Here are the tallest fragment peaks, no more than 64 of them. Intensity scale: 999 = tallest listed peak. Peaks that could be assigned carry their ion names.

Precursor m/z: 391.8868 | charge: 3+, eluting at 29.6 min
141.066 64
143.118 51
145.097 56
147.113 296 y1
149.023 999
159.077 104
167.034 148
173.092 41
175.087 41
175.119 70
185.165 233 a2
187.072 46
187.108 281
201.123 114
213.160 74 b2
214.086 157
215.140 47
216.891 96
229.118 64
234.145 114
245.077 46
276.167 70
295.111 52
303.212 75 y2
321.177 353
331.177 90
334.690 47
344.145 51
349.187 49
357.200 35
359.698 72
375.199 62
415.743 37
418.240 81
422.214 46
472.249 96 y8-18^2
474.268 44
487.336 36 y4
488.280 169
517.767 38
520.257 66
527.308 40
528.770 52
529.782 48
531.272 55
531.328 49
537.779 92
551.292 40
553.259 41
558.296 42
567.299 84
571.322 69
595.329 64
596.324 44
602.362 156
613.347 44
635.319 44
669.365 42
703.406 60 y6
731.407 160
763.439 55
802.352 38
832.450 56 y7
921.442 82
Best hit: VLEESELARK, high, 99%
PTMs: none
Chemical formula: C50H88N14O18
Theoretical neutral mass: 1172.6401 Da
Backbone bonds with an ion: 6 of 9
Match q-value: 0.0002
Source protein: Protein phosphatase 1 regulatory subunit 9B (PPP1R9B, A0A3Q1M3I7)
Organism: Bos taurus
Measured neutral mass: 1172.639 Da
Residues whose order the peaks leave open: V1-L2, S5-E6, L7-A8
Another precursor seems to contribute: VEDVEALDRK (3+, m/z 391.87): b2 229.118, b3 344.145, y3 418.240, y5 602.362, y6 731.407

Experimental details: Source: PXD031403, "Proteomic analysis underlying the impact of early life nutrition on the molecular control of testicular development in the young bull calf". Source species: Bos taurus. Experimental condition: material: testes parenchyma. For digestion, trypsin was used. Tandem mass spectra were obtained on Q Exactive by means of HCD fragmentation.